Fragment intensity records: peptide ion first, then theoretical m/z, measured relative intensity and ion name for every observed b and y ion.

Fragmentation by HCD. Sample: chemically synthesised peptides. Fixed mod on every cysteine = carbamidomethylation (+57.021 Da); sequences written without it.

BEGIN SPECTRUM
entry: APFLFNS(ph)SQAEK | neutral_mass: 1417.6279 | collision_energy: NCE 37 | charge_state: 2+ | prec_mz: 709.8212
#mz,INTENSITY,ion
169.097,1.000,b2
316.166,0.650,b3
147.113,0.460,y1
562.283,0.270,y5
347.193,0.260,y3
429.250,0.180,b4
990.393,0.170,y8
475.251,0.120,y4
1250.545,0.110,y10
276.155,0.100,y2
1103.477,0.070,y9
END SPECTRUM

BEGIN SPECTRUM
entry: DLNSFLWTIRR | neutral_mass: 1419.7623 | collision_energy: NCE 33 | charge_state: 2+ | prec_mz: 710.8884
#mz,INTENSITY,ion
653.375,1.000,y10++
175.119,0.400,y1
539.811,0.230,y8++
229.118,0.130,b2
1246.658,0.110,b10
596.833,0.090,y9++
731.431,0.080,y5
343.161,0.070,b3
430.193,0.050,b4
844.515,0.050,y6
422.761,0.040,y6++
577.262,0.040,b5
366.219,0.030,y5++
545.352,0.030,y4
1078.616,0.030,y8
496.295,0.020,y7++
991.584,0.020,y7
END SPECTRUM

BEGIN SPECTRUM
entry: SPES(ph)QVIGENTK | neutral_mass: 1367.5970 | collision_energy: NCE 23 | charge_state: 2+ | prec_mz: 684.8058
#mz,INTENSITY,ion
548.267,1.000,y5
661.352,0.590,y6
708.260,0.350,b6
821.344,0.320,b7
362.203,0.250,y3
641.290,0.240,y11++
760.420,0.150,y7
1055.477,0.130,y9
314.135,0.120,b3
248.160,0.090,y2
888.479,0.090,y8
1007.408,0.090,b9
185.092,0.080,b2
147.113,0.070,y1
491.246,0.050,y4
1121.451,0.050,b10
481.133,0.040,b4
609.192,0.040,b5
END SPECTRUM

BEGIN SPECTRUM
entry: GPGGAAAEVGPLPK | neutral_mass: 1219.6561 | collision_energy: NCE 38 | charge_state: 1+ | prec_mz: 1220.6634
#mz,INTENSITY,ion
244.166,1.000,y2
511.324,0.240,y5
340.162,0.170,b5
411.199,0.170,b6
155.081,0.150,b2
212.103,0.140,b3
610.392,0.110,y6
147.113,0.090,y1
611.278,0.090,b8
454.302,0.080,y4
482.236,0.080,b7
269.124,0.060,b4
357.250,0.040,y3
739.435,0.040,y7
710.347,0.030,b9
810.472,0.030,y8
767.368,0.020,b10
881.509,0.010,y9
END SPECTRUM

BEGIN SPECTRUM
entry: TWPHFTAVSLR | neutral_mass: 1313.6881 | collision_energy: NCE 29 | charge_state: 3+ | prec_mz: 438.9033
#mz,INTENSITY,ion
793.457,1.000,y7
465.761,0.650,y8++
646.388,0.540,y6
514.288,0.420,y9++
288.134,0.230,b2
375.235,0.230,y3
545.341,0.210,y5
474.303,0.160,y4
175.119,0.110,y1
930.516,0.110,y8
522.246,0.030,b4
288.203,0.020,y2
END SPECTRUM

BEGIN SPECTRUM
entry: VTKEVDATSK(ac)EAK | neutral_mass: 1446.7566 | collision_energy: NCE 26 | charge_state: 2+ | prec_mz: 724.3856
#mz,INTENSITY,ion
624.328,1.000,y11++
1119.553,0.590,y10
891.442,0.570,y8
990.510,0.560,y9
674.851,0.480,y12++
776.415,0.290,y7
458.261,0.270,b4
557.329,0.210,b5
672.356,0.180,b6
705.378,0.150,y6
329.218,0.140,b3
1247.648,0.140,y11
218.150,0.120,y2
604.330,0.100,y5
1230.621,0.100,b11
615.814,0.060,b11++
201.123,0.050,b2
743.393,0.050,b7
147.113,0.040,y1
517.298,0.030,y4
END SPECTRUM

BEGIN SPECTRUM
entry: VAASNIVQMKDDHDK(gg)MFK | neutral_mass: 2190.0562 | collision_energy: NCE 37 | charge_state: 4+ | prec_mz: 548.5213
#mz,INTENSITY,ion
171.113,1.000,b2
818.385,0.730,y12++
147.113,0.720,y1
294.181,0.500,y2
667.360,0.480,y4
1149.499,0.420,y8
782.387,0.360,y5
704.821,0.350,y10++
919.445,0.320,y6
425.222,0.250,y3
1034.472,0.240,y7
1277.594,0.240,y9
639.301,0.230,y9++
768.850,0.190,y11++
874.927,0.170,y13++
1408.635,0.170,y10
242.150,0.130,b3
975.464,0.130,y15++
1536.693,0.090,y11
END SPECTRUM

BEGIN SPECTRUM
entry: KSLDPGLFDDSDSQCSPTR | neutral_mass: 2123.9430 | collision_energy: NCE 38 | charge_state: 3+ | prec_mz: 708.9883
#mz,INTENSITY,ion
620.282,1.000,y5
460.251,0.690,y4
373.219,0.610,y3
711.404,0.590,b7
444.245,0.580,b4
835.373,0.550,y7
175.119,0.390,y1
748.341,0.320,y6
598.320,0.240,b6
950.400,0.200,y8
1037.432,0.160,y9
858.472,0.140,b8
276.167,0.090,y2
216.134,0.080,b2
329.218,0.080,b3
973.499,0.080,b9
1088.526,0.080,b10
1267.486,0.080,y11
1152.459,0.060,y10
187.113,0.030,y3++
1290.585,0.030,b12
689.312,0.020,b13++
1414.554,0.020,y12
END SPECTRUM

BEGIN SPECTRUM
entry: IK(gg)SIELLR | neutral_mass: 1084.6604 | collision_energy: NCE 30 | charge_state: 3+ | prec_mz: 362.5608
#mz,INTENSITY,ion
401.287,1.000,y3
530.330,1.000,y4
175.119,0.660,y1
288.203,0.640,y2
730.446,0.270,y6
443.261,0.220,b3
643.414,0.110,y5
356.229,0.090,b2
556.345,0.080,b4
685.388,0.040,b5
201.147,0.020,y3++
222.134,0.020,b3++
END SPECTRUM

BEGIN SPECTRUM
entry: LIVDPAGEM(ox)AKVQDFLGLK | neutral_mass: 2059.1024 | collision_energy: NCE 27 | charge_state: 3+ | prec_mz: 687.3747
#mz,INTENSITY,ion
810.427,1.000,y15++
917.474,0.970,y17++
227.175,0.470,b2
867.940,0.410,y16++
726.382,0.070,y13++
441.271,0.060,b4
761.900,0.050,y14++
326.244,0.040,b3
577.371,0.040,y5
974.016,0.040,y18++
317.218,0.030,y3
820.456,0.030,y7
919.525,0.030,y8
692.398,0.020,y6
1047.620,0.020,y9
147.113,0.010,y1
260.197,0.010,y2
430.302,0.010,y4
633.350,0.010,y11++
1118.657,0.010,y10
END SPECTRUM

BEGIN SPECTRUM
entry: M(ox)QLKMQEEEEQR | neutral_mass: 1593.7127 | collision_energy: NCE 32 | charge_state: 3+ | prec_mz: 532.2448
#mz,INTENSITY,ion
561.263,1.000,y4
690.305,0.860,y5
303.178,0.760,y2
819.348,0.670,y6
432.220,0.550,y3
660.317,0.550,y10++
603.775,0.510,y9++
1078.447,0.390,y8
175.119,0.310,y1
276.101,0.300,b2
389.185,0.270,b3
947.406,0.260,y7
648.321,0.080,b5
724.346,0.080,y11++
776.379,0.070,b6
453.215,0.060,b7++
905.422,0.060,b7
517.280,0.050,b4
388.693,0.030,b6++
517.736,0.030,b8++
539.727,0.030,y8++
1206.542,0.030,y9
324.664,0.020,b5++
281.135,0.010,y4++
END SPECTRUM

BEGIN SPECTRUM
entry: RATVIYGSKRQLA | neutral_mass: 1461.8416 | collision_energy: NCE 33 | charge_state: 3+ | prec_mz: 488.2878
#mz,INTENSITY,ion
428.262,1.000,b4
541.346,0.954,b5
759.447,0.512,y7
922.510,0.326,y8
461.759,0.302,y8++
380.227,0.163,y7++
702.426,0.140,y6
329.193,0.116,b3
487.299,0.093,y4
351.716,0.070,y6++
488.782,0.070,b9++
566.833,0.070,b10++
615.394,0.070,y5
630.862,0.070,b11++
704.409,0.070,b6
761.430,0.070,b7
518.301,0.047,y9++
END SPECTRUM

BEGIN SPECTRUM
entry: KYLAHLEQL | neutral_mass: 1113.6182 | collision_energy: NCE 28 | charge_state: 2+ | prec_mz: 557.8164
#mz,INTENSITY,ion
492.269,1.000,b8++
855.472,0.550,b7
428.240,0.380,b7++
260.160,0.330,y2
613.346,0.330,b5
986.531,0.280,y8
726.430,0.260,b6
823.467,0.240,y7
639.346,0.220,y5
710.383,0.190,y6
405.250,0.130,b3
476.287,0.130,b4
132.102,0.110,y1
292.166,0.090,b2
983.531,0.090,b8
389.203,0.070,y3
363.719,0.060,b6++
502.287,0.060,y4
307.176,0.050,b5++
END SPECTRUM